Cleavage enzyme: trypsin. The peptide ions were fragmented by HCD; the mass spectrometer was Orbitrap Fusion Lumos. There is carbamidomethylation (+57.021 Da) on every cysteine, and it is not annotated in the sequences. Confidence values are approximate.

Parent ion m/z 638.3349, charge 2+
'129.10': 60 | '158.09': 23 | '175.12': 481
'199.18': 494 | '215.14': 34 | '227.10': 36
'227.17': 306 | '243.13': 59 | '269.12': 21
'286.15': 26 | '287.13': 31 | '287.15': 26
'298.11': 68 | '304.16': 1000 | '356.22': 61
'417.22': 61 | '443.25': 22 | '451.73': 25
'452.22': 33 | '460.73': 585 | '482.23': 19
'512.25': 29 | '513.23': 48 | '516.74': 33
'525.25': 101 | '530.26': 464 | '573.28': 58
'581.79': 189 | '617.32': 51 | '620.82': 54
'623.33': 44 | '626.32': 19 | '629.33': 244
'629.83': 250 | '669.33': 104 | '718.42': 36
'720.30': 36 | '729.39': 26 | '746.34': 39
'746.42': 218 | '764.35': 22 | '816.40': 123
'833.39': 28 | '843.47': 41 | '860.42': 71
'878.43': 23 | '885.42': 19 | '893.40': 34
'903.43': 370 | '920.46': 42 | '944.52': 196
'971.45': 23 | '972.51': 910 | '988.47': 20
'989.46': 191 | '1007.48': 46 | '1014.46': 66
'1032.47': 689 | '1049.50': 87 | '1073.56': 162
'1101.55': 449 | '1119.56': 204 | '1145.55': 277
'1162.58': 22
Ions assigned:
mz,ion
158.09,y1-NH3
175.12,y1
199.18,a2
215.14,internal-LE-CO
227.10,internal-PE
227.17,b2
243.13,internal-LE
286.15,y2-H2O
287.13,y2-NH3
304.16,y2
356.22,b3
417.22,y6²⁺
443.25,b4
451.73,y7-H2O²⁺
452.22,y7-NH3²⁺
460.73,y7²⁺
512.25,y4-H2O
513.23,y4-NH3
516.74,y8-NH3²⁺
525.25,y8²⁺
530.26,y4
573.28,y9-NH3²⁺
581.79,y9²⁺
629.33,prec-H2O²⁺
629.83,prec-NH3²⁺
669.33,y5-NH3
718.42,a6
729.39,b6-NH3
746.42,b6
816.40,y6-NH3
843.47,b7
903.43,y7-NH3
920.46,y7
944.52,a8
972.51,b8
1032.47,y8-NH3
1049.50,y8
1073.56,a9
1101.55,b9
1145.55,y9-NH3
1162.58,y9
Peptide call: ILESFRPEER - very high, 99%
Modifications: none
Theoretical neutral mass: 1274.6619 Da
Error: -5.2 ppm
Share of listed intensity explained: 88%
Bonds covered: 8 of 9
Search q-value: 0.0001
Measured neutral mass: 1274.655 Da
Order not fixed by the main ion series: F5-R6